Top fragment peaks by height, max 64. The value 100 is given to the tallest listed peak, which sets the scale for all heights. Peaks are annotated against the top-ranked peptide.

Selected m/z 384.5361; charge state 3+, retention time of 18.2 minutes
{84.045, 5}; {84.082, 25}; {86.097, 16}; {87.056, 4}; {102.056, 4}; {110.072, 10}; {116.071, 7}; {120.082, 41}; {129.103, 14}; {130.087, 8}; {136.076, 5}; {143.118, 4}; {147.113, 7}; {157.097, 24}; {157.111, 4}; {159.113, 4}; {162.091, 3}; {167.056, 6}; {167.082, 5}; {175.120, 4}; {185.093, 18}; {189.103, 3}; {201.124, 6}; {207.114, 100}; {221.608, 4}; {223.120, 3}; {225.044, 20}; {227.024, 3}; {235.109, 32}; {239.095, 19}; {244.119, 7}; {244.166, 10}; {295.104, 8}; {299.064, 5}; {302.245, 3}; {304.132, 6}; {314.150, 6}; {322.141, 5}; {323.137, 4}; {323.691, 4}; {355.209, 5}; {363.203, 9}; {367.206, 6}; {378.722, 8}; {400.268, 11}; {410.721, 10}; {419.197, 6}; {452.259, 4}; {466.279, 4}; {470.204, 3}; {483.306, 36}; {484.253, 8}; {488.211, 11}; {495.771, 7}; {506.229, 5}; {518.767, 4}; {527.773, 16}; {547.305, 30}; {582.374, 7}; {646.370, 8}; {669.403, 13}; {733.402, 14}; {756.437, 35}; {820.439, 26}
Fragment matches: 147.113 is y1 +K | 244.166 is y2 +P | 400.268 is y3 +R | 547.305 is y4 +M[+15.9949] | 646.370 is y5 +V | 323.691 is y5 2+ | 733.402 is y6 +S | 367.206 is y6 2+ | 820.439 is y7 +S | 410.721 is y7 2+ | 484.253 is y8 2+ +F | 527.773 is y9 2+ +S | 185.093 is b2 +PS | 419.197 is b4 +FS | 506.229 is b5 +S | 129.103 is y1-H2O | 130.087 is y1-NH3 | 483.306 is y4-CH4SO | 582.374 is y5-CH4SO | 669.403 is y6-CH4SO | 756.437 is y7-CH4SO | 378.722 is y7-CH4SO 2+ | 452.259 is y8-CH4SO 2+ | 495.771 is y9-CH4SO 2+ | 518.767 is y9-H2O 2+ | 167.082 is b2-H2O | 314.150 is b3-H2O | 488.211 is b5-H2O | 157.097 is a2 | 363.203 is precursor-CH4SO 3+ | 304.132 is SFS-H2O internal | 322.141 is SFS internal | 84.082 is immonium K-NH3 | 120.082 is immonium F
Proposed peptide: PSFSSVM[+15.9949]RPK
P(correct): 0.99
Modifications: oxidation on M7
Molecular formula: C50H82N14O15S
Error: +5.2 ppm
Bonds covered: 9 of 9
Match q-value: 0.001
Protein: Carboxylic ester hydrolase (LOC100050685, A0A9L0SFT5)

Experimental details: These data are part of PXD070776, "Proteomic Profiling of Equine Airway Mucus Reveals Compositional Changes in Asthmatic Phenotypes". This sample is of Equus caballus origin. Recorded for this sample: material: airway mucus from bronchoalveolar lavage fluid; extract: Alcian Blue precipitated mucus pellet, FASP tryptic digest. Protease used: trypsin. The spectra come from Q Exactive HF, and fragmentation was by HCD.